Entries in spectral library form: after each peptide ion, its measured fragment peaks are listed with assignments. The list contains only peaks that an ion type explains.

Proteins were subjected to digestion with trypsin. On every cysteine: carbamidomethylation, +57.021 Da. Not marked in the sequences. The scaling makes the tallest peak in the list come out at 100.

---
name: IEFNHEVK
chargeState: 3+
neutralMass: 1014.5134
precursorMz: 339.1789
mz: [72.08, 84.05, 84.08, 86.10, 102.06, 110.07, 120.08, 129.10, 130.09, 147.11, 215.14, 228.17, 243.13, 246.18, 252.11, 267.11, 313.67, 357.21, 375.22, 378.69, 381.15, 387.20, 399.18, 442.72, 451.73, 512.28, 528.22, 609.29, 626.32]
intensity: [5, 5, 27, 100, 5, 11, 19, 24, 19, 25, 10, 1, 4, 13, 5, 4, 2, 6, 4, 1, 6, 5, 1, 16, 2, 6, 4, 4, 5]
assignment: ["imm. V", "imm. E-18", "imm. K-17", "imm. L/I", "imm. E", "imm. H", "imm. F", "y1-18", "y1-17", "y1", "a2", "y2-18", "b2", "y2", "internal NH", "internal HE", "y5^2", "y3-18", "y3", "y6-17^2", "internal NHE", "y6^2", "internal FNH", "y7-18^2", "y7^2", "y4", "internal EFNH", "y5-17", "y5"]
Probability correct: 0.99

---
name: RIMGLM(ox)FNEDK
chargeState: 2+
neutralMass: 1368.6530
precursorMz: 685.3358
mz: [120.08, 129.10, 130.09, 147.11, 262.14, 270.19, 359.69, 373.17, 391.18, 505.22, 571.34, 635.27, 653.34, 676.83, 718.37, 915.49, 1108.54, 1223.54]
intensity: [30, 37, 31, 51, 54, 4, 5, 23, 5, 6, 20, 5, 100, 19, 20, 9, 5, 6]
assignment: ["imm. F", "y1-18", "y1-17", "y1", "y2", "b2", "b6^2", "y3-18", "y3", "y4", "b5", "y5-17", "precursor-64^2", "precursor-17^2", "b6", "b8-64", "b9", "b10"]
Probability correct: 0.95